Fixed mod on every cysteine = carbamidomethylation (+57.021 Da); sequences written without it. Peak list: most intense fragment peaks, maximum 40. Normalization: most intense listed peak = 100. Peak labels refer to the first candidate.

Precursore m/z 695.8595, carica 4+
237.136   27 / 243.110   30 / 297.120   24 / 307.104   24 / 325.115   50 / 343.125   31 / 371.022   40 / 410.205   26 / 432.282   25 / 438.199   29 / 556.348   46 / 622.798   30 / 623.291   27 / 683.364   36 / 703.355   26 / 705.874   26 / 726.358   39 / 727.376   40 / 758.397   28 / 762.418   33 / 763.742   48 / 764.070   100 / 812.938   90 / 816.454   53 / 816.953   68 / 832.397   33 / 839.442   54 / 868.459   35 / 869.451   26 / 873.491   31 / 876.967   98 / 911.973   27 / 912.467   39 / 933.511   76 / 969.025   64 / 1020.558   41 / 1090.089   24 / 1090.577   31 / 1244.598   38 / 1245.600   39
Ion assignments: 876.967: y15 2+; 812.938: y14 2+; 933.511: y16 2+; 969.025: y17 2+; 868.459: y15-NH3 2+; 762.418: y13 2+; 343.125: b4-H2O; 705.874: y12 2+; 432.282: y4; 1090.089: y19 2+
Likeliest peptide: EGSSLQNQALQTLQERLHEADATLK (probable)
Modifications: none | Elemental formula: C116H194N36O43 | Calculated monoisotopic mass: 2779.4100 Da | Precursor error: -0.4 ppm | Matched intensity: 30% | Protein's organism: Mus musculus | Order not shown by the fragments: E1-Q6, N7-Q8, Q14-D21, A22-K25

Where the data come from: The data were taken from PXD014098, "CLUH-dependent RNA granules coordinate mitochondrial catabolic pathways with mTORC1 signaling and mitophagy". The analysed material came from Mus musculus. Proteins extracted in 4% SDS, acetone precipitated, reduced/alkylated, LysC/trypsin digested, SDB-RPS StageTip desalted; Easy nLC 1000 with 50 cm C18 column, 240 min gradient, Q Exactive Plus DDA top10 HCD; MaxQuant LFQ. The sample: material: primary hepatocytes; genotype: liver-specific Cluh knockout. Protein digestion was performed with trypsin. Peptides were fragmented with HCD.